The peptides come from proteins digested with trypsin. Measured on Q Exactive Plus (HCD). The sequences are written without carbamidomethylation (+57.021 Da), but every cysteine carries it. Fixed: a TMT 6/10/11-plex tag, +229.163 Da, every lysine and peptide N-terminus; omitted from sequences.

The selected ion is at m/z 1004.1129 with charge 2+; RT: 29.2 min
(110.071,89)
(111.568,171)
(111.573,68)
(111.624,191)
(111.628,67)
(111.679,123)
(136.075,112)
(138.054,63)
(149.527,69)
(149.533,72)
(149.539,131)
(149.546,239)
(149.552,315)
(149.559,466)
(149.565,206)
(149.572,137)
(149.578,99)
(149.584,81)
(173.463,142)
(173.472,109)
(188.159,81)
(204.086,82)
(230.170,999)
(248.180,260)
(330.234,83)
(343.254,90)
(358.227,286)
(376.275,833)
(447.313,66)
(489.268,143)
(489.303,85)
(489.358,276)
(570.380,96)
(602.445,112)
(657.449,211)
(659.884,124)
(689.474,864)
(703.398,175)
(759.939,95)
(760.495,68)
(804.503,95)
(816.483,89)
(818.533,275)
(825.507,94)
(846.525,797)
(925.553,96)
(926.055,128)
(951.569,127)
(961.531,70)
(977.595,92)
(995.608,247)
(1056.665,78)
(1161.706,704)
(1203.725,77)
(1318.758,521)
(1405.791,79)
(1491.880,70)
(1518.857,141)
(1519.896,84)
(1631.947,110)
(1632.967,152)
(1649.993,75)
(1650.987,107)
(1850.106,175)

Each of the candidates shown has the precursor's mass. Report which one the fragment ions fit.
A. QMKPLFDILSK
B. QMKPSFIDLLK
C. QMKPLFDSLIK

The answer is QMKPLFDSLIK, option C. Matched b and y ions stand at 16 for A, 15 for B and 22 for C.

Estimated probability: 0.99
Annotation: whole tag 230.170, y4 689.474, y1 376.275, b3 846.525, y8 1161.706, b7 1318.758, b1 358.227, y2 489.358, a3 818.533, precursor-NH3 2+ 995.608, b8 2+ 703.398, y10-NH3 1632.967, b2 489.268, b9 1518.857, y6 951.569, b7 2+ 659.884, y3 602.445, b10 1631.947, y10 isotope 1650.987, b9 2+ 759.939, y5 804.503, y10 2+ 825.507, b10 2+ 816.483, int(MK) 489.303, a1 330.234, b8 1405.791, b5 1056.665, b6 1203.725, y10 1649.993